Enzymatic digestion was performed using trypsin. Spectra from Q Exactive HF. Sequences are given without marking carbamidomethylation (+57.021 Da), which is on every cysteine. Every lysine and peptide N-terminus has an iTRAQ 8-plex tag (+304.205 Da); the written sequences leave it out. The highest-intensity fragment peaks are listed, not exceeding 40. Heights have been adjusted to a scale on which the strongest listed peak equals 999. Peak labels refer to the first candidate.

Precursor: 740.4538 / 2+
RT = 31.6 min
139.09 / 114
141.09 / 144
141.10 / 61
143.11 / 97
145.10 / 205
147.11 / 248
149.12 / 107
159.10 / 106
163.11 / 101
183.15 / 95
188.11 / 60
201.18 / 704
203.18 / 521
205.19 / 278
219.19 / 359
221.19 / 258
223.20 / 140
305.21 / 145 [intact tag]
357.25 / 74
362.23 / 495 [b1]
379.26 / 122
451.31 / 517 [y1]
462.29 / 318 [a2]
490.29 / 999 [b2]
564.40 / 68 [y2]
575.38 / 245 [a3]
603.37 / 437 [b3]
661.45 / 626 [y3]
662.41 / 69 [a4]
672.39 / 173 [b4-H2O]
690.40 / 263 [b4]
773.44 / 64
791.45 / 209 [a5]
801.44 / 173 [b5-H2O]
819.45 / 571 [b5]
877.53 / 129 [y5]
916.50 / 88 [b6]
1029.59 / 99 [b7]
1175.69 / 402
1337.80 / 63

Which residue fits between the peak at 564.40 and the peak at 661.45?
A gap of 97.05 fits proline (P), residue mass 97.05.

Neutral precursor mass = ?
The neutral mass is 1478.893 Da, from (m/z − 1.00728) × 2.

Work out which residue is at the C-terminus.
Lysine, i.e. K.

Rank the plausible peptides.
GQISEPLK (0.99)

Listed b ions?
b1, b2, b3, b4, b5, b6 and b7.

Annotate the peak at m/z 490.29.
The peak at m/z 490.29 comes from b2, that is, the first 2 residues (GQ), charge 1+.

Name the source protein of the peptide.
hexokinase (A0A8C2SAV3), residues 827 to 834 (shared; other genes: 10).

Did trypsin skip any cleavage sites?
Count: 0.